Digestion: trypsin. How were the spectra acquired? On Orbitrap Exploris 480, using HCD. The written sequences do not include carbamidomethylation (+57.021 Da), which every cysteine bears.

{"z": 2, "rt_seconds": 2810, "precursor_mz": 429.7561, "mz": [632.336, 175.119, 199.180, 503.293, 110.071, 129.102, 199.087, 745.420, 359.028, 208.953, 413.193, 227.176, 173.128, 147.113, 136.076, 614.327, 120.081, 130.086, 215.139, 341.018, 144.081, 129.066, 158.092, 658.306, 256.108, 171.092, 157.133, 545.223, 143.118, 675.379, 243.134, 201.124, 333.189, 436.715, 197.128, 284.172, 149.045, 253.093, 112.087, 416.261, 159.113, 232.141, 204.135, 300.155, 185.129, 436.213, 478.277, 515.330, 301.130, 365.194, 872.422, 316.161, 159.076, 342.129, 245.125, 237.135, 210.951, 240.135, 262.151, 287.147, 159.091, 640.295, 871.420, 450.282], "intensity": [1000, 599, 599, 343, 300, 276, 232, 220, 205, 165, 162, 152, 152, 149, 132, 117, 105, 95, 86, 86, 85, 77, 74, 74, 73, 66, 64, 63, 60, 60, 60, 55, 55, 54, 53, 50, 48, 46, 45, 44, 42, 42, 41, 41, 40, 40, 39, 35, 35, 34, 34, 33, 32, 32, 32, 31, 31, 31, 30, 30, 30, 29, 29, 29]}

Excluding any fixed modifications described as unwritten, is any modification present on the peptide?
No modification to report.

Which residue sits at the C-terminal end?
Residue: arginine (R).

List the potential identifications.
IIEGLASR
Confidence in the match: very strong

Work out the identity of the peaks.
175.119 [y1] | 262.151 [y2] | 333.189 [y3] | 503.293 [y5] | 632.336 [y6] | 745.420 [y7] | 227.176 [b2] | 158.092 [y1-NH3] | 245.125 [y2-NH3] | 316.161 [y3-NH3] | 614.327 [y6-H2O] | 199.180 [a2] | 157.133 [internal LA-CO] | 159.076 [internal AS] | 185.129 [internal LA] | 215.139 [internal IE-CO] | 243.134 [internal IE] | 300.155 [internal IEG] | 112.087 [immonium R-NH3]

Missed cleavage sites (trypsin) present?
No.